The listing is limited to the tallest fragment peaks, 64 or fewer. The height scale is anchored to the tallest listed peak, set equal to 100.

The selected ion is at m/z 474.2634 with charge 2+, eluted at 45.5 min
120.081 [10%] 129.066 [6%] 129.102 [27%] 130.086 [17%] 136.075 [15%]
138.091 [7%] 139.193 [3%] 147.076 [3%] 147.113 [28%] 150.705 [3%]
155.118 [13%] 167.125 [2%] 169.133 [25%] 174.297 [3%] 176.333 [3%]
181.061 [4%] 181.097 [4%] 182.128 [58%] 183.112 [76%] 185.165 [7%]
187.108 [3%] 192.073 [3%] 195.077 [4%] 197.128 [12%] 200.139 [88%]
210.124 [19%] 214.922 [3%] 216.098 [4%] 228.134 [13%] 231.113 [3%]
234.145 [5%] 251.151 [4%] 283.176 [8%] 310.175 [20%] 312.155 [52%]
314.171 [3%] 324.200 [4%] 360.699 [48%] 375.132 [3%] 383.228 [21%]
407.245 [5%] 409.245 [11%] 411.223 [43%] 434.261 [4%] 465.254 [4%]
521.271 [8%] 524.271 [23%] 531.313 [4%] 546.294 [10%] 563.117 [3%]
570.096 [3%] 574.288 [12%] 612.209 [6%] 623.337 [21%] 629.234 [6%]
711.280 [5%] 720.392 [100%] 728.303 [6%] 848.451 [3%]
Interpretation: QVPVDVYK, 0.99
Modifications: none
Precursor error: -0.1 ppm
Matched intensity: 65%
Cleavages seen: 6 of 7
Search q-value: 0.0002
Taxon: Trichoplusia ni
Order not shown by the fragments: Q1-V2
Fragment assignments: y1 = 147.11 | y2 = 310.18 | y3 = 409.25 | y4 = 524.27 | y5 = 623.34 | y6 = 720.39 | y6^2 = 360.70 | b2 = 228.13 | y1-H2O = 129.10 | y1-NH3 = 130.09 | b2-H2O = 210.12 | b5-H2O = 521.27 | a2 = 200.14 | precursor-H2O^2 = 465.25 | internal VP-CO = 169.13 | internal VP = 197.13 | internal PVD = 312.16 | internal VDV = 314.17 | internal VPVD = 411.22 | internal PVDVY = 574.29 | immonium Y = 136.08

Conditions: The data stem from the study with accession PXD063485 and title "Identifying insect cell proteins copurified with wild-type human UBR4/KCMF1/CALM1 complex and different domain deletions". The analysed material came from Trichoplusia ni. Conditions of this sample: strain: High Five cells; material: purified recombinant human UBR4/KCMF1/CALM1 complex with copurified insect proteins; extract: HisTrap affinity and size-exclusion purification. Cleaved with trypsin. MS/MS on Orbitrap Exploris 480, fragmentation by HCD.